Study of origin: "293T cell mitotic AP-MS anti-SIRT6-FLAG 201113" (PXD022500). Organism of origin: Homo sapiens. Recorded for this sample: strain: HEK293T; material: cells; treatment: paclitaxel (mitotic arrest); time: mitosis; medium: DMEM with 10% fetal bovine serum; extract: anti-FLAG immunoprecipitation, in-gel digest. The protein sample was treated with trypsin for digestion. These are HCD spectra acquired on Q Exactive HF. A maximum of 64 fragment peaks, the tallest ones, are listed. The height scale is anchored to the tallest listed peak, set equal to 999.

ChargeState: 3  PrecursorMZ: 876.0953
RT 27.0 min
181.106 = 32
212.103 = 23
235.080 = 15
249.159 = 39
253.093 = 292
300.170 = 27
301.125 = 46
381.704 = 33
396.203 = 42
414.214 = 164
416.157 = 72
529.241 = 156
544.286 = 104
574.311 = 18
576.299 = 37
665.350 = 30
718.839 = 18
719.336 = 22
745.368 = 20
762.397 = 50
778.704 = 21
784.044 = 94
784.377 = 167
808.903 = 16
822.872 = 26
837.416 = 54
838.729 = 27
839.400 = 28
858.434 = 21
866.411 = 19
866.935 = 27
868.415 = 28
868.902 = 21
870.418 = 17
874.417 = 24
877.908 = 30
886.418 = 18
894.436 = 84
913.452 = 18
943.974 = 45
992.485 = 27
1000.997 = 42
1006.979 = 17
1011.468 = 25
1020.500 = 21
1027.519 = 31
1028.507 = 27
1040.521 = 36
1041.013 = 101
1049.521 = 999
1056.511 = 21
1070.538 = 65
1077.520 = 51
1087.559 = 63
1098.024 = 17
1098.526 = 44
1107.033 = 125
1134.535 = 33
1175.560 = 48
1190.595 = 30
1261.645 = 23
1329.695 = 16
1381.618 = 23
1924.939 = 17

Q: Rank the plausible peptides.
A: {"LYHDPNVNGGTELEPVEGNPYRR": "99%"}

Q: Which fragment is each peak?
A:
212.103 → internal PN
249.159 → a2
253.093 → internal HD
381.704 → y6 2+
396.203 → b3-H2O
414.214 → b3
416.157 → internal YHD
529.241 → b4
544.286 → y9 2+
574.311 → y4-NH3
665.350 → y11 2+
745.368 → y6-NH3
762.397 → y6
784.044 → y21 3+
784.377 → y21 3+ isotope
808.903 → y14 2+
837.416 → y15 2+
839.400 → b7
868.415 → b16 2+
870.418 → precursor-NH3 3+
874.417 → y7-NH3
894.436 → y16 2+
943.974 → y17 2+
992.485 → y18-NH3 2+
1000.997 → y18 2+
1040.521 → y19-H2O 2+
1041.013 → y19-NH3 2+
1049.521 → y19 2+
1070.538 → y9-NH3
1087.559 → y9
1098.024 → y20-H2O 2+
1098.526 → y20-NH3 2+
1107.033 → y20 2+
1175.560 → y21 2+
1329.695 → y11